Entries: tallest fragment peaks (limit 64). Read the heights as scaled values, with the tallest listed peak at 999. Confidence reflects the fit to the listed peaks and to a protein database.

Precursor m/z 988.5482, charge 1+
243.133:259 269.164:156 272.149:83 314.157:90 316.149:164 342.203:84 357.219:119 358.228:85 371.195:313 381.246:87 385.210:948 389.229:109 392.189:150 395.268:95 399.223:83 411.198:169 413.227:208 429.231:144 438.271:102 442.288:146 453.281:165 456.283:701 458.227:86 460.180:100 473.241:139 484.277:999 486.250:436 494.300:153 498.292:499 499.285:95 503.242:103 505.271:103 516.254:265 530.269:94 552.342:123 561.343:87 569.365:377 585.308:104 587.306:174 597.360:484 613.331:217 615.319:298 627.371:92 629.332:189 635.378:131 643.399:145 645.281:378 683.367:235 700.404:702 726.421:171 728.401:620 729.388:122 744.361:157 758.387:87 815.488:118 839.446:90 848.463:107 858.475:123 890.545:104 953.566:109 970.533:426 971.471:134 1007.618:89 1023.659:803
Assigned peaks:
mz,ion
392.19,y3 +MEL
505.27,y4 +L
385.21,b4
484.28,b5 +V
597.36,b6 +L
728.40,b7 +M
243.13,y2-H2O
758.39,y7-H2O
839.45,b8-H2O
357.22,a4
456.28,a5
569.37,a6
700.40,a7
970.53,prec-H2O
473.24,int. VLME
Ranking: {"VLDGVLMEL": 0.90}
Molecular formula: C44H77N9O14S
Precursor error: +10.0 ppm
Matched intensity: 43%
Bond coverage: 4 of 8
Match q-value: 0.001
Protein's organism: Homo sapiens
Precursor neutral mass: 987.541 Da

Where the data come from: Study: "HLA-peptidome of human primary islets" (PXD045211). The analysed material came from Homo sapiens. The study asks how interferon-alpha changes the HLA class I peptide repertoire presented by pancreatic beta cells, relevant to type 1 diabetes. This dataset holds the validation arm: HLA-I-bound peptides eluted from untreated primary human islet preparations from two non-diabetic donors, each injected twice. Conditions of this sample: material: pancreatic islets; clinical group: non-diabetic donor; treatment: none (untreated); extract: HLA class I-bound peptides (W6/32 immunoprecipitation). Note that the peptides were measured with no protease digestion. The measurements were made on timsTOF SCP.